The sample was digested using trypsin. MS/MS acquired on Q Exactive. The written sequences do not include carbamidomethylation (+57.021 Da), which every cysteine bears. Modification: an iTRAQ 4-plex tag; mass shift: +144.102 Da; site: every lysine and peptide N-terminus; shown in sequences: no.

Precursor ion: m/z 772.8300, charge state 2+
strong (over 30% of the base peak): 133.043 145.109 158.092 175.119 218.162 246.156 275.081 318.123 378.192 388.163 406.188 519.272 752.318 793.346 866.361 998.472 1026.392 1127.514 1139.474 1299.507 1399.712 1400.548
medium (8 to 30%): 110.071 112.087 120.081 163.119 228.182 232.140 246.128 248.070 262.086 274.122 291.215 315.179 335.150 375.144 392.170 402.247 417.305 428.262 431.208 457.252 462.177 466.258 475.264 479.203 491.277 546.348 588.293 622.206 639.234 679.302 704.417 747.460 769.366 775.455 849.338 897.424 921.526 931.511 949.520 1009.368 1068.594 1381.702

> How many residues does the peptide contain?
A total of 11 residues.

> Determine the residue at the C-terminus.
R = arginine.

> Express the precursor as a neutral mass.
The m/z less the proton mass (1.00728), all multiplied by 2, is 1543.645 Da.

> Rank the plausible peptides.
TCICNLCSCGR (prob. 99%)

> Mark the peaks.
imm(R-NH3) (112.087) | imm(C(cam)) (133.043) | cleaved tag (145.109) | y1-NH3+ (158.092) | y1+ (175.119) | a1+ (218.162) | y2+ (232.140) | internal CI-CO (246.128) | b1+ (246.156) | internal CS (248.070) | internal CI (274.122) | internal CN (275.081) | y3-NH3+ (375.144) | a2+ (378.192) | internal ICN (388.163) | y3+ (392.170) | b2+ (406.188) | y4-NH3+ (462.177) | y4+ (479.203) | a3+ (491.277) | b3+ (519.272) | y5-NH3+ (622.206) | y5+ (639.234) | b4+ (679.302) | y6+ (752.318) | b5+ (793.346) | y7-NH3+ (849.338) | y7+ (866.361) | y8-NH3+ (1009.368) | y8+ (1026.392) | y9+ (1139.474) | y10+ (1299.507)